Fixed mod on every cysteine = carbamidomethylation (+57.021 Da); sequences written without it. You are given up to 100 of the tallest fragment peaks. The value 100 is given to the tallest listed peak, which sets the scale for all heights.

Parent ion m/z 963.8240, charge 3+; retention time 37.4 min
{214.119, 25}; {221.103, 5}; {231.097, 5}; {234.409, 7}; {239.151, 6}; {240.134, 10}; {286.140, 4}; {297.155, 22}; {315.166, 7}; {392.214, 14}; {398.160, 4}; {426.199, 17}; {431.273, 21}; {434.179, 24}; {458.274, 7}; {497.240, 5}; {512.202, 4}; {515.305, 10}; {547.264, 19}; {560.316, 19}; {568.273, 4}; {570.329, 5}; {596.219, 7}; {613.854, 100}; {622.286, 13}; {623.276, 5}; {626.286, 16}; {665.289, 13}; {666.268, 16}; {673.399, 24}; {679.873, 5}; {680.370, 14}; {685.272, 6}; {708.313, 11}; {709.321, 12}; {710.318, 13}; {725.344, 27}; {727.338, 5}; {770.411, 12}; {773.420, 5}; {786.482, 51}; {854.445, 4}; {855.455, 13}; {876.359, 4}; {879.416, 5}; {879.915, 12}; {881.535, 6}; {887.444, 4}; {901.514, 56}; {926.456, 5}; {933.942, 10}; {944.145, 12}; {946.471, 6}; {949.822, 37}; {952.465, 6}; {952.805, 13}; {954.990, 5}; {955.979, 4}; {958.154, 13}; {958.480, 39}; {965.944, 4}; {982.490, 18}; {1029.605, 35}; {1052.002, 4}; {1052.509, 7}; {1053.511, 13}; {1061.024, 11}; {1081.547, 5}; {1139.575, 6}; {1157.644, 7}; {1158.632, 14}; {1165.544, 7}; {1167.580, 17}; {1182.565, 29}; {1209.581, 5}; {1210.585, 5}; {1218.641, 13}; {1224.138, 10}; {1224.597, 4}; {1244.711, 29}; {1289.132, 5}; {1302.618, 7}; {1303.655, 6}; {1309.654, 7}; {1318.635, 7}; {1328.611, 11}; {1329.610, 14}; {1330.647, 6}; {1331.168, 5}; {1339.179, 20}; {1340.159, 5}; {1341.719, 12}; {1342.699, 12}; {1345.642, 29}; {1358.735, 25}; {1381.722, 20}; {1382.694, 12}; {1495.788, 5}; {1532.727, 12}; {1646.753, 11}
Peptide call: [Carbamyl]-AVTELGRPDAEYWNSQKDLLEQKR - 0.99
Chemical formula: C125H197N37O42; Calculated monoisotopic mass: 2888.4417 Da; Precursor mass error: +2.9 ppm; Matched intensity: 49%; Cleavages seen: 14 of 23
Fragment matches: {"y10-18^2": 613.854, "y7": 901.514, "y6": 786.482, "precursor-17^3 iso1": 958.480, "y8": 1029.605, "b12": 1345.642, "y10": 1244.711, "b11": 1182.565, "y11": 1358.735, "b2": 214.119, "y5": 673.399, "b3-18": 297.155, "y3": 431.273, "y4": 560.316, "b9": 982.490, "b4-18": 426.199, "b12-17 iso1": 1329.610, "precursor-17^3": 958.154, "b7": 770.411, "y11-17": 1341.719, "b12-17": 1328.611, "y8^2": 515.305, "b11-17": 1165.544, "b3": 315.166, "y17-17^2 iso1": 1052.509, "y9-18^2": 570.329, "y11^2": 679.873, "internal TE": 231.097, "y17-17^2": 1052.002, "y13^2": 854.445}

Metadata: Organism(s): Homo sapiens. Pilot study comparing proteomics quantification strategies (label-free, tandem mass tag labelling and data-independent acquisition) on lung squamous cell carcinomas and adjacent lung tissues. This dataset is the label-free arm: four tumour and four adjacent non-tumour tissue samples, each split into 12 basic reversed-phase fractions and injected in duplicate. Experimental condition: material: lung tissue; clinical group: lung squamous cell carcinoma tumor; method: label-free LC-MS/MS, Q Exactive, basic reversed-phase fractionation; fraction: bRPLC fraction 10. For these spectra the fragmentation method was HCD.